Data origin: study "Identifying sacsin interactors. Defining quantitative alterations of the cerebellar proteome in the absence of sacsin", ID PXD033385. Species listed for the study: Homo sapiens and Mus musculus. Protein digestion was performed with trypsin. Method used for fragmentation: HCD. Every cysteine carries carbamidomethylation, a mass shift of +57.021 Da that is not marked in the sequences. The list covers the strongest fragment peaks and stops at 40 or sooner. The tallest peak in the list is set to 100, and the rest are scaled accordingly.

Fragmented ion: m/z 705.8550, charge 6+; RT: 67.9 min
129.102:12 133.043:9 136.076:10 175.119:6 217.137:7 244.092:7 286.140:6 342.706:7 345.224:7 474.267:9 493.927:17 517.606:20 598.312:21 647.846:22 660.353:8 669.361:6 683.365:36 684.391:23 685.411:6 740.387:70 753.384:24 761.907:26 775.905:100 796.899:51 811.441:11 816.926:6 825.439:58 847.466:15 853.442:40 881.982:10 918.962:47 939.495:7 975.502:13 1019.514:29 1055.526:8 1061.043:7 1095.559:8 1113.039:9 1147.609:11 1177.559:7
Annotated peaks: {"133.04": "immonium C(cam)", "136.08": "immonium Y", "175.12": "y1", "244.09": "DGA internal", "286.14": "DVA internal", "342.71": "y6^2+", "345.22": "y3", "474.27": "y4", "493.93": "b14^3+", "517.61": "b15^3+", "598.31": "b11^2+", "647.85": "b12^2+", "660.35": "y12^2+", "683.37": "b13^2+", "740.39": "b14^2+", "753.38": "y14^2+", "775.91": "b15^2+", "796.90": "y15^2+", "816.93": "b16-NH3^2+", "825.44": "b16^2+", "847.47": "y7", "853.44": "y16^2+", "881.98": "b17^2+", "918.96": "y17^2+", "939.50": "b18^2+", "975.50": "y18^2+", "1019.51": "y9", "1055.53": "y19^2+", "1061.04": "b21^2+", "1113.04": "y20^2+", "1147.61": "y10"}
Match: KPRPTRAEGSDVANAVLDGADCIMLSGETAKGDYPLEAVR (prob. 99%)
Mods: only the fixed ones
Precursor error: +0.4 ppm
Intensity explained: 87%
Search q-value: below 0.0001
Observed mass: 4229.086 Da